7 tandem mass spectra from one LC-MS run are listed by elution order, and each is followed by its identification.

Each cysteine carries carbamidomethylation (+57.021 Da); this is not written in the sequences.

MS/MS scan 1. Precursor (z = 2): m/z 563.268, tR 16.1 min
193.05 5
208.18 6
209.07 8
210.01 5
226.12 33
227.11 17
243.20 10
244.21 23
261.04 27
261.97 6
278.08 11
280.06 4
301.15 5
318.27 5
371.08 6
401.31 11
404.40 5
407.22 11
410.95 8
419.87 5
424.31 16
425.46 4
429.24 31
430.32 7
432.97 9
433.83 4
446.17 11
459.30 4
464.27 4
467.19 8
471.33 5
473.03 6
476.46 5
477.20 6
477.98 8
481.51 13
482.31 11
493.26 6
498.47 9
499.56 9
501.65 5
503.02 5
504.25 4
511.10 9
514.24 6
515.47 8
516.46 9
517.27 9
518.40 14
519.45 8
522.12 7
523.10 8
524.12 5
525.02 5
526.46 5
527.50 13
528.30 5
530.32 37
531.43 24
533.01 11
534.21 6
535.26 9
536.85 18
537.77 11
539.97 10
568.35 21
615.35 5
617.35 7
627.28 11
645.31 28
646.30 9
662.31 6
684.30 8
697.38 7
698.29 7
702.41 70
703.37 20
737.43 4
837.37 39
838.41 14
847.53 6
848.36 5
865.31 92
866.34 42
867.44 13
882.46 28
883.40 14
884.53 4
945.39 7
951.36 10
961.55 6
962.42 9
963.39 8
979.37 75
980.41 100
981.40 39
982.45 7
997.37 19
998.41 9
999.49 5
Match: SRGQESGYNK
Confidence in the match: very high, 99%
Bonds covered: 8 of 9
Protein: Uncharacterized protein (TCDM_06825, V5BFQ6)
Residues: 529-538
Peak assignments: {"424.31": "y3", "568.35": "y5", "697.38": "y6", "882.46": "y8", "244.21": "b2", "301.15": "b3", "429.24": "b4", "645.31": "b6", "702.41": "b7", "865.31": "b8", "979.37": "b9", "243.20": "y2-H2O", "407.22": "y3-NH3", "464.27": "y4-NH3", "226.12": "b2-H2O", "627.28": "b6-H2O", "684.30": "b7-H2O", "961.55": "b9-H2O", "962.42": "b9-NH3", "401.31": "a4", "617.35": "a6", "425.46": "y3 13C", "430.32": "b4 13C", "646.30": "b6 13C", "703.37": "b7 13C", "866.34": "b8 13C", "883.40": "y8 13C"}

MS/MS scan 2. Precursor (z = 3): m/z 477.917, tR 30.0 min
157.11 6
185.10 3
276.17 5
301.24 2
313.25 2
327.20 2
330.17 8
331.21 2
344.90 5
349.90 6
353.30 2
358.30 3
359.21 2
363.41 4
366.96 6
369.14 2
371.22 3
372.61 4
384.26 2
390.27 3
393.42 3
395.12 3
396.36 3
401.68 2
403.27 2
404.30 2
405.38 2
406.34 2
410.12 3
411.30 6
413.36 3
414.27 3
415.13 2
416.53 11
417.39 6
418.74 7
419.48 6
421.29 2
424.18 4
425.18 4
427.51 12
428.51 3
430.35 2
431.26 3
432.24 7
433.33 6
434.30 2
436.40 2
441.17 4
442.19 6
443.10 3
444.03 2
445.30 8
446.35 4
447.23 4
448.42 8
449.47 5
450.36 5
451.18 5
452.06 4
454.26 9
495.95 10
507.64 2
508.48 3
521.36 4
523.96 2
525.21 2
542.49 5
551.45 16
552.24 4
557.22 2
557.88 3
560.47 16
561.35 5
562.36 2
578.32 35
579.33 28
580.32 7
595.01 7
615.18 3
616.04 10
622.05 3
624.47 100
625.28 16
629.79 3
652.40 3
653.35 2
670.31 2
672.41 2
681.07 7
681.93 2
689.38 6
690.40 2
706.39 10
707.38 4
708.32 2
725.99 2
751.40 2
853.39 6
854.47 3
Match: ALKEHFQGYGGPK
Confidence in the match: very high, 99%
Bonds covered: 10 of 12
Protein: Importin N-terminal domain-containing protein (TCDM_07317, V5BAA2)
Residues: 249-261
Peak assignments: {"301.24": "y3", "358.30": "y4", "521.36": "y5", "578.32": "y6", "706.39": "y7", "853.39": "y8", "427.51": "y8 2+", "495.95": "y9 2+", "560.47": "y10 2+", "624.47": "y11 2+", "416.53": "y11 3+", "454.26": "y12 3+", "185.10": "b2", "313.25": "b3", "442.19": "b4", "551.45": "y10-H2O 2+ or a5", "707.38": "y7 13C"}

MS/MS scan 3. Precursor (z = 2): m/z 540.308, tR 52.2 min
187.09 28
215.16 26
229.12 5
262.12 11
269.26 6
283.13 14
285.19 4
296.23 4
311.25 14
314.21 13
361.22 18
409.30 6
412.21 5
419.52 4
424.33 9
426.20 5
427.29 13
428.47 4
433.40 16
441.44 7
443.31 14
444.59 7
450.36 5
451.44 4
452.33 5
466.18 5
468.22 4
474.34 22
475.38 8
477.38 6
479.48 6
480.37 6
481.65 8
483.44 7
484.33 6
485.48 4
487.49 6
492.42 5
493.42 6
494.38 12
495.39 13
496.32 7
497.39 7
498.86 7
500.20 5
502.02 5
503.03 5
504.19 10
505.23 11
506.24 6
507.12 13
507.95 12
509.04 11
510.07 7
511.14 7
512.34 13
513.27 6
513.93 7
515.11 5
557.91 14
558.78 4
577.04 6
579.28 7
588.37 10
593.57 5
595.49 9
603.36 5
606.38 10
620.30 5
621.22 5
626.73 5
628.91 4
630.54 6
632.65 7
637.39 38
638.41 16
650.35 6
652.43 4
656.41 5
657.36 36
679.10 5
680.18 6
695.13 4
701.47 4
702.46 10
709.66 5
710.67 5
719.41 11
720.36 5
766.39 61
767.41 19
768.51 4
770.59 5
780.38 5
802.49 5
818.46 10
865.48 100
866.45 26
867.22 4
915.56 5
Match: TLVEYIVSR
Confidence in the match: very high, 99%
Bonds covered: 6 of 8
Protein: U5 snRNA-associated splicing factor (TCDM_00096, V5C2R5)
Residues: 623-631
Peak assignments: {"262.12": "y2", "361.22": "y3", "474.34": "y4", "637.39": "y5", "766.39": "y6", "865.48": "y7", "433.40": "y7 2+", "215.16": "b2", "314.21": "b3", "443.31": "b4", "606.38": "b5", "719.41": "b6", "818.46": "b7", "296.23": "b3-H2O", "588.37": "b5-H2O", "701.47": "b6-H2O", "187.09": "a2", "475.38": "y4 13C", "638.41": "y5 13C", "720.36": "b6 13C", "767.41": "y6 13C", "866.45": "y7 13C"}

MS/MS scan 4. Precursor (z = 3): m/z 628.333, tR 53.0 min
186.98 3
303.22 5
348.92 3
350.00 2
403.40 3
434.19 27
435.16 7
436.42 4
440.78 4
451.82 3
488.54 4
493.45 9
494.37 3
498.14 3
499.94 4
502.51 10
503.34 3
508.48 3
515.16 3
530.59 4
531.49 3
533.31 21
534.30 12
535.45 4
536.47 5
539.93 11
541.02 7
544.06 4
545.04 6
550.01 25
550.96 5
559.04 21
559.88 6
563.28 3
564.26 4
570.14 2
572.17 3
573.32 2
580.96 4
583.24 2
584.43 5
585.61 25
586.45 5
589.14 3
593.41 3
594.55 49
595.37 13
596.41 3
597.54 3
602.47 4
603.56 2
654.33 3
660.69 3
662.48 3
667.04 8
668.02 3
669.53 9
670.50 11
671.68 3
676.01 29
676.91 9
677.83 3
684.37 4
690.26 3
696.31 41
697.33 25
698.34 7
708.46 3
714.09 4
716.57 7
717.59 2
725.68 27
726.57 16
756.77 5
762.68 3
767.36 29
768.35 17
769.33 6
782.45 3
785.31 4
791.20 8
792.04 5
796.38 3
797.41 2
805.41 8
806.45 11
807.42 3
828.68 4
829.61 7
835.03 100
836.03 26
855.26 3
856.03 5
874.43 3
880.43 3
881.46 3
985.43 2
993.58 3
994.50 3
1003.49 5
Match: TPVAHIADPTLAYVMQR
Confidence in the match: very high, 99%
Bonds covered: 7 of 16
Protein: Ubiquinone biosynthesis protein COQ4 homolog 1, mitochondrial (Tc00.1047053510357.70, Q4DBV7)
Residues: 109-125
Peak assignments: {"303.22": "y2", "434.19": "y3", "533.31": "y4", "696.31": "y5", "767.36": "y6", "880.43": "y7", "539.93": "y9 2+", "805.41": "b8", "1003.49": "b10", "502.51": "b10 2+", "559.04": "b11 2+", "594.55": "b12 2+", "676.01": "b13 2+", "725.68": "b14 2+", "493.45": "b10-H2O 2+", "550.01": "b11-H2O 2+", "667.04": "b13-H2O 2+", "435.16": "y3 13C", "768.35": "y6 13C"}

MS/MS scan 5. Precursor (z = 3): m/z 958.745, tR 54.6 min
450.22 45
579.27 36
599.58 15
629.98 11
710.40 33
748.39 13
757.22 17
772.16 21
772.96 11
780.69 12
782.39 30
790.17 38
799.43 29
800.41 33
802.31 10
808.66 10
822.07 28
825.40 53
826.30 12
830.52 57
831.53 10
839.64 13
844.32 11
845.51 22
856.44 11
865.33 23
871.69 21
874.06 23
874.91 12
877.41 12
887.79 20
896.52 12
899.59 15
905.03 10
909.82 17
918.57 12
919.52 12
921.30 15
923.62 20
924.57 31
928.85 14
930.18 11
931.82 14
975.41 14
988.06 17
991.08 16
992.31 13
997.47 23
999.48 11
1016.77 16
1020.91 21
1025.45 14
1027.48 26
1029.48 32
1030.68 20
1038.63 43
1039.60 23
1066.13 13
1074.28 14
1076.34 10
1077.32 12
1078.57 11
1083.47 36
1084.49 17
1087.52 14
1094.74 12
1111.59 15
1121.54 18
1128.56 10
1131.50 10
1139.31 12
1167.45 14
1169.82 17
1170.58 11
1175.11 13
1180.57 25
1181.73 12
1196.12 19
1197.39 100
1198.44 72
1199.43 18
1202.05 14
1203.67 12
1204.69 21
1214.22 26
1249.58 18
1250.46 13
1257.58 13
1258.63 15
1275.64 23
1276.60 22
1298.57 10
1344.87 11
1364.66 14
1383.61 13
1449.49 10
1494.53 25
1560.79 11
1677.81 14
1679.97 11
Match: LVDEDNINNTFSDTVNEEDMESTSR
Confidence in the match: very high, 99%
Bonds covered: 11 of 24
Protein: WW domain-containing protein (TCDM_04339, V5BQZ1)
Residues: 412-436
Peak assignments: {"450.22": "y4", "579.27": "y5", "710.40": "y6", "825.40": "y7", "1083.47": "y9", "1197.39": "y10", "800.41": "y14 2+", "874.06": "y15 2+", "924.57": "y16 2+", "1038.63": "y18 2+", "799.43": "b7", "1027.48": "b9", "1128.56": "b10", "1275.64": "b11", "790.17": "b14 2+", "1677.81": "b15", "839.64": "b15 2+", "1025.45": "b18 2+", "1029.48": "y18-H2O 2+", "782.39": "b7-NH3", "1257.58": "b11-H2O", "1258.63": "b11-NH3", "830.52": "b15-H2O 2+", "999.48": "a9", "896.52": "b16 2+ or b8-NH3", "826.30": "y7 13C", "1084.49": "y9 13C", "1198.44": "y10 13C", "1276.60": "b11 13C"}

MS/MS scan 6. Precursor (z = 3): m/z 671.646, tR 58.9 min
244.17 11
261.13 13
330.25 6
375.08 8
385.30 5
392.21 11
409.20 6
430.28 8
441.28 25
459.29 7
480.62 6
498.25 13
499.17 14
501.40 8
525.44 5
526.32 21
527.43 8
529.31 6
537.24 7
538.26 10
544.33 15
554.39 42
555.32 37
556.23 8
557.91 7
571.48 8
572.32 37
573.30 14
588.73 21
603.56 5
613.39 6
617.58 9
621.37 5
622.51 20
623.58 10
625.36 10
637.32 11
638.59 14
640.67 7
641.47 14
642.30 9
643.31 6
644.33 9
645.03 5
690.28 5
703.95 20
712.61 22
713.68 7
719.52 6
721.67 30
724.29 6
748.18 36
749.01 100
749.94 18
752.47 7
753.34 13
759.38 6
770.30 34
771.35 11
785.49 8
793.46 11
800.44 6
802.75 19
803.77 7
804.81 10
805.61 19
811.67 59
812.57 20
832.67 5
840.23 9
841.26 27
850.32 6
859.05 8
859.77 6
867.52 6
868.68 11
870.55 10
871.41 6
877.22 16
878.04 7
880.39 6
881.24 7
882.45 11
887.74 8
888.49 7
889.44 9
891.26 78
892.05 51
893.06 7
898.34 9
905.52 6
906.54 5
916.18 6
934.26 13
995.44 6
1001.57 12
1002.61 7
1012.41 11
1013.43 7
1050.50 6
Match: ELTDISTQLNQSQYMNQ
Confidence in the match: very high, 99%
Bonds covered: 9 of 16
Protein: RNA helicase (TCDM_04204, V5B1V6)
Residues: 420-436
Peak assignments: {"261.13": "y2", "392.21": "y3", "770.30": "y6", "898.34": "y7", "1012.41": "y8", "459.29": "b4", "572.32": "b5", "888.49": "b8", "1001.57": "b9", "622.51": "b11 2+", "811.67": "b14 2+", "877.22": "b15 2+", "934.26": "b16 2+", "244.17": "y2-NH3", "537.24": "y4-H2O", "538.26": "y4-NH3", "753.34": "y6-NH3", "880.39": "y7-H2O", "441.28": "b4-H2O", "544.33": "a5", "554.39": "b5-H2O or y9-H2O 2+", "573.30": "b5 13C", "771.35": "y6 13C", "1002.61": "b9 13C", "1013.43": "y8 13C"}

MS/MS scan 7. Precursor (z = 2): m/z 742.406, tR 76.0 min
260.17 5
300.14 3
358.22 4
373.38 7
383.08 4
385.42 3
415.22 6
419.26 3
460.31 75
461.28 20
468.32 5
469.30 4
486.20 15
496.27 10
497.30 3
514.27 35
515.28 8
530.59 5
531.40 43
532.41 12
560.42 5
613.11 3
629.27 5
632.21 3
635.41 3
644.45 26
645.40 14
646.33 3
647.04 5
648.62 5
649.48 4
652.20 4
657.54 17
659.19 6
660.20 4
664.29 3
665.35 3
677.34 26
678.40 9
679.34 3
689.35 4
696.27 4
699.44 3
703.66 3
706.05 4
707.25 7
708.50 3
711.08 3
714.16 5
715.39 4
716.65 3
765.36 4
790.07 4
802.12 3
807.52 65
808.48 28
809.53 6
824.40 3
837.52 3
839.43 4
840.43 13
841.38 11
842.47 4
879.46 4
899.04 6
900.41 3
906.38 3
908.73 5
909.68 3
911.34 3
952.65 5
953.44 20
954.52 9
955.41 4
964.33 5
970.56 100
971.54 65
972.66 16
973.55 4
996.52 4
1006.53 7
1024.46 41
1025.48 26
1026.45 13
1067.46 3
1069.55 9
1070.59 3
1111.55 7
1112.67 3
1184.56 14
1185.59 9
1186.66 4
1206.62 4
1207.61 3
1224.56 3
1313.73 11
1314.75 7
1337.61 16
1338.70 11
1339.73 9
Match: GIEDVYYLASLLK
Confidence in the match: very high, 99%
Bonds covered: 11 of 12
Protein: Uncharacterized protein (TCDM_06198, V5DD63)
Residues: 508-520
Peak assignments: {"260.17": "y2", "373.38": "y3", "460.31": "y4", "531.40": "y5", "644.45": "y6", "807.52": "y7", "970.56": "y8", "1069.55": "y9", "1184.56": "y10", "1313.73": "y11", "657.54": "y11 2+", "300.14": "b3", "415.22": "b4", "514.27": "b5", "677.34": "b6", "840.43": "b7", "953.44": "b8", "1024.46": "b9", "1111.55": "b10", "1224.56": "b11", "1337.61": "b12", "952.65": "y8-H2O", "496.27": "b5-H2O", "1006.53": "b9-H2O", "1206.62": "b11-H2O", "996.52": "a9", "486.20": "a5 or y8 2+", "461.28": "y4 13C", "497.30": "b5-H2O 13C", "515.28": "b5 13C", "532.41": "y5 13C", "645.40": "y6 13C", "678.40": "b6 13C", "808.48": "y7 13C", "954.52": "b8 13C", "971.54": "y8 13C", "1025.48": "b9 13C", "1070.59": "y9 13C", "1112.67": "b10 13C", "1185.59": "y10 13C", "1207.61": "b11-H2O 13C", "1314.75": "y11 13C", "1338.70": "b12 13C"}

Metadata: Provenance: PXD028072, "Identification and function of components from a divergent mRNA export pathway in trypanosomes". The sample under study is from Trypanosoma cruzi Dm28c. Experimental condition: strain: Dm28c; treatment: pull-down bait TcSub2. Digestion enzyme: trypsin. Run on LTQ Orbitrap XL ETD. Fragment tolerance: 0.5 m/z.